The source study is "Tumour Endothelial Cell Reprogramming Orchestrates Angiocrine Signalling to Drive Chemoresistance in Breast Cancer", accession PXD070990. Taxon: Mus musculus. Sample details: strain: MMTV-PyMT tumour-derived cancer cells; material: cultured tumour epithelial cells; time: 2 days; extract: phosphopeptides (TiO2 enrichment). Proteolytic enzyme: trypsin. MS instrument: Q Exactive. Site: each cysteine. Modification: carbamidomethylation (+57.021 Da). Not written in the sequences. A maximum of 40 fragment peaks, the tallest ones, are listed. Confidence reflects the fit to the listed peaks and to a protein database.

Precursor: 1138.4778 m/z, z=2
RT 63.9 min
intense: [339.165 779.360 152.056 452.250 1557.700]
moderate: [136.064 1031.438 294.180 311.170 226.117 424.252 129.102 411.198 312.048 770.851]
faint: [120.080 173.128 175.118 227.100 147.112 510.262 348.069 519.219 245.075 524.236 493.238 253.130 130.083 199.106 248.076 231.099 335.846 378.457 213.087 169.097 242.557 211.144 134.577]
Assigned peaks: immonium F = 120.080 | y1-H2O = 129.102 | y1 = 147.112 | y2 = 294.180 | a3 = 311.170 | b3 = 339.165 | int(APQN) = 411.198 | a4 = 424.252 | b4 = 452.250 | int(PQNAV) = 510.262 | y4 = 524.236
Shortlist: {"(pyro)-QNLLAPQNAVS(ph)S(ph)EEKDDFK": 0.90}
Chemical formula: C91H144N24O40P2
Monoisotopic mass: 2274.9447 Da
Source protein: Osteopontin (Spp1, P10923)
Protein positions: 51-69
Neutral mass: 2274.941 Da